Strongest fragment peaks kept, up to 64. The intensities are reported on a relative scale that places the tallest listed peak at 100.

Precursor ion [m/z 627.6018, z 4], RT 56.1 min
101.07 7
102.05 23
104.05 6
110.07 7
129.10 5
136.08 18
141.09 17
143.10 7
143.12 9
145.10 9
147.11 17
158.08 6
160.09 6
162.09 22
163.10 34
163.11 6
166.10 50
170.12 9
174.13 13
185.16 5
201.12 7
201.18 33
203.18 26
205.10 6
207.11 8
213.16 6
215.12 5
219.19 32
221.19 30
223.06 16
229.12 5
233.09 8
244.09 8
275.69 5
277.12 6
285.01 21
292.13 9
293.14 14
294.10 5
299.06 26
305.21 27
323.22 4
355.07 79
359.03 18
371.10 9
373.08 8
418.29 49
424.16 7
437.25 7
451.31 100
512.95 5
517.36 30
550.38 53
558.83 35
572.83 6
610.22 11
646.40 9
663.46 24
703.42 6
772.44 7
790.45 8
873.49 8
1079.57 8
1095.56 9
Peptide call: (+304.21)-IVEGSTM(+15.99)GISSSFEVLVK(+304.21)
Estimated confidence: confident, 99%
PTMs: an iTRAQ 8-plex tag on the N-terminus, oxidation on M7 and an iTRAQ 8-plex tag on K18 | Chemical formula: C97[13C]14H187N25[15N]2O35S | Theoretical neutral mass: 2506.3814 Da | Precursor error: -1.3 ppm | Cleavages seen: 9 of 17 | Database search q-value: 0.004 | Neutral mass: 2506.378 Da | Residues the ladder does not order: T6-G8, I9-V15
Ions assigned: immonium E 102.05, immonium M 104.05, y2++ 275.69, tag ion 305.21, b1+ 418.29, y1+ 451.31, b2+ 517.36, y2+ 550.38, b3+ 646.40, y3+ 663.46, b4+ 703.42, b5-H2O+ 772.44, b5+ 790.45, b6-H2O+ 873.49, b8+ 1095.56

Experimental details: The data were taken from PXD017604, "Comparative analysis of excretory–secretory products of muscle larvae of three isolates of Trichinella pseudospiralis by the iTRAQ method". The material is from Trichinella pseudospiralis. Recorded for this sample: material: excretory-secretory products of muscle larvae; time: muscle larva stage; isolates mixed: USA, Australia, Russia (2 channels each). The peptides come from proteins digested with trypsin. Spectra from Q Exactive.